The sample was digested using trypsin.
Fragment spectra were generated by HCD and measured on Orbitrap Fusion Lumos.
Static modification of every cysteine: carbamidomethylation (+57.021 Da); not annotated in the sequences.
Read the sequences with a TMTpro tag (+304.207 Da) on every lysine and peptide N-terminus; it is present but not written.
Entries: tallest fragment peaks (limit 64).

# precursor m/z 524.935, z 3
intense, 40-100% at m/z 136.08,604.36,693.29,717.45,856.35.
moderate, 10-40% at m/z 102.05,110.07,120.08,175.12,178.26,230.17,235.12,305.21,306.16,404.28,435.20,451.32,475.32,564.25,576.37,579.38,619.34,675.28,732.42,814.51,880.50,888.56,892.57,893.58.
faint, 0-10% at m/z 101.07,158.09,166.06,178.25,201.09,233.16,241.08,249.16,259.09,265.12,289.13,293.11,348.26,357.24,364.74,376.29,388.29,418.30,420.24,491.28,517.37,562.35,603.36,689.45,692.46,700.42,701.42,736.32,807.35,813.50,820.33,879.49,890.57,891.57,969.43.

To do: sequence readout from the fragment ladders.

Taking the precursor at m/z 524.935 with its charge of 3+, we get a neutral mass of 1571.783 Da.

y series, C-terminal end first, starting from the mass of water plus a proton (19.018):
y1 175.12: +156.10 = R
y2 306.16: +131.04 = M
y3 435.20: +129.04 = E
y4 564.25: +129.05 = E
y5 693.29: +129.04 = E
y6 856.35: +163.06 = Y
y7 969.43: +113.08 = L/I
From: last y ion; to: whole peptide (MH+); difference: 603.36 = a mass that would fit L/I + W, after taking off the terminal +304.21

We read the b series from the N-terminus, starting from a proton (1.007):
b1 404.28: +403.27 = V with the terminal +304.21
b2 475.32: +71.04 = A
b3 604.36: +129.04 = E
b4 717.45: +113.09 = L/I

Peptide match VAELYEEEMR; calc. mass 1571.783 Da. These steps cannot tell L from I.

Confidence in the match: 99%
Peaks accounted for: y1+ = 175.12; y2+ = 306.16; y3+ = 435.20; y4+ = 564.25; y5+ = 693.29; y6+ = 856.35; y7+ = 969.43; b1+ = 404.28; b2+ = 475.32; b3+ = 604.36; b4+ = 717.45; y1-NH3+ = 158.09; y2-NH3+ = 289.13; y5-H2O+ = 675.28; a1+ = 376.29; a3+ = 576.37; a4+ = 689.45; internal AE = 201.09; internal EE-H2O = 241.08; internal EE = 259.09; internal YE-CO = 265.12; internal YE = 293.11; E immonium = 102.05; Y immonium = 136.08; cleaved tag = 305.21
Probable second peptide in the scan: DAQLFIQK (3+, m/z 524.32): y1+ = 451.32; b2+ = 491.28; y2+ = 579.38; b3+ = 619.34; y3+ = 692.46; b4+ = 732.42; b5+ = 879.49